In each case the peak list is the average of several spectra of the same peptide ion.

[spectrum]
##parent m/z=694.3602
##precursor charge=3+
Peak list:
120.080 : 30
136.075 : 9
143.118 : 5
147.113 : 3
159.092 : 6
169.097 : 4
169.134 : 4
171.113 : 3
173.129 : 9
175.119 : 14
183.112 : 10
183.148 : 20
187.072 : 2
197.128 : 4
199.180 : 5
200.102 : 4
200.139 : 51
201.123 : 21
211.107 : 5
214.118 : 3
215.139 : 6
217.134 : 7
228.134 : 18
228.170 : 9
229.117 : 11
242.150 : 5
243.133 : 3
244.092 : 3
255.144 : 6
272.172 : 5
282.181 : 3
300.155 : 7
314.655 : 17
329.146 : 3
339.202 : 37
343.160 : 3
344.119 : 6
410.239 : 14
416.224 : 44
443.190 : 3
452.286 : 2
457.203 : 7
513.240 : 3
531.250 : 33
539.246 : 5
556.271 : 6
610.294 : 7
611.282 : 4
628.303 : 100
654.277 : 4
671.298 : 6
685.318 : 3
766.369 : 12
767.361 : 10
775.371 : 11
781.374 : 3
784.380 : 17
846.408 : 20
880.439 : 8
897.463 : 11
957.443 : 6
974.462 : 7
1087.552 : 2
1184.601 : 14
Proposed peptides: {"EVVNDNILPLQAFPN(deam)GSPR": 0.99}
Modified residues: deamidation on N15 | Calculated monoisotopic mass: 2080.0589 Da | Matched intensity: 82% | Bonds covered: 13 of 18 | Protein: Bifunctional glutathionylspermidine synthetase/amidase (gss, P0AES0) | Protein positions: 92-110 | Residues whose order the peaks leave open: E1-V2, V3-N6, G16-S17
Identified fragments: {"Imm-F": 120.080, "y1": 175.119, "y4-NH3(2+)": 200.102, "internal NI-CO": 200.139, "a2": 201.123, "b2-H2O": 211.107, "internal VN": 214.118, "internal NI": 228.134, "b2": 229.117, "internal LQ": 242.150, "y2-NH3": 255.144, "y2": 272.172, "y6(2+)": 314.655, "internal VND": 329.146, "internal PLQ": 339.202, "internal DNI": 343.160, "internal NDN": 344.119, "internal PLQA": 410.239, "y4": 416.224, "internal VNDN": 443.190, "internal LPLQ": 452.286, "internal NDNI": 457.203, "y5-H2O": 513.240, "y5": 531.250, "b5-H2O": 539.246, "y6-H2O": 610.294, "y6-NH3": 611.282, "y6": 628.303, "b6-NH3": 654.277, "b6": 671.298, "b7-H2O": 766.369, "b7-NH3": 767.361, "y7": 775.371, "b7": 784.380, "y8": 846.408, "b8-NH3": 880.439, "b8": 897.463, "y9-NH3": 957.443, "y9": 974.462, "y10": 1087.552, "y11": 1184.601}

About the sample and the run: The analysed material came from Escherichia coli. How were the ions fragmented? By HCD.